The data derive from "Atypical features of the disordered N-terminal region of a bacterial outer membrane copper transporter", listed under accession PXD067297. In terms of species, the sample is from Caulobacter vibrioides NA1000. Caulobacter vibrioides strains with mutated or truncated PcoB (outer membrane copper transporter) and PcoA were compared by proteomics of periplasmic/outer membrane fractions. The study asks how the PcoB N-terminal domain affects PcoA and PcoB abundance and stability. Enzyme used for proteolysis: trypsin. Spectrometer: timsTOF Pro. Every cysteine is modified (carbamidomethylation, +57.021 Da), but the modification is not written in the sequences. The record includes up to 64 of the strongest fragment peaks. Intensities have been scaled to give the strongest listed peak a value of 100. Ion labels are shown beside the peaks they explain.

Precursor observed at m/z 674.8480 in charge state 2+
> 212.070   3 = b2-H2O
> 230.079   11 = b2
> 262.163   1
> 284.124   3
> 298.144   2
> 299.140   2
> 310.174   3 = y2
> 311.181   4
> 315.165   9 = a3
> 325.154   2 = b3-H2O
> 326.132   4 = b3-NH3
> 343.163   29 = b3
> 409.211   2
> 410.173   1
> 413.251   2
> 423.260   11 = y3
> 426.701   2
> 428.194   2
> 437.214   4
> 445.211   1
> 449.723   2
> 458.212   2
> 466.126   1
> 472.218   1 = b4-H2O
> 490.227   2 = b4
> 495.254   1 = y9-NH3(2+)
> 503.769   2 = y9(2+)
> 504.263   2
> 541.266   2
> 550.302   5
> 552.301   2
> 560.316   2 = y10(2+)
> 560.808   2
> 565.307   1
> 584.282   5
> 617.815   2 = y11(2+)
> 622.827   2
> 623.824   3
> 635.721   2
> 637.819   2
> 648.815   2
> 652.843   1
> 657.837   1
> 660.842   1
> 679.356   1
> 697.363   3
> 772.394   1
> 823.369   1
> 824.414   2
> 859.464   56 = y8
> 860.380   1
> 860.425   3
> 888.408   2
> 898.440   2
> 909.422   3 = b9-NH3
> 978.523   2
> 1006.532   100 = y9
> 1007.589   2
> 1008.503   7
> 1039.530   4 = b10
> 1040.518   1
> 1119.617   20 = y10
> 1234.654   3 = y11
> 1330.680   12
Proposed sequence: NDIFN[Ammonia-loss]GPGKIYK
Reliability: likely, 70%
Not ruled out: -
Observed mass: 1347.681 Da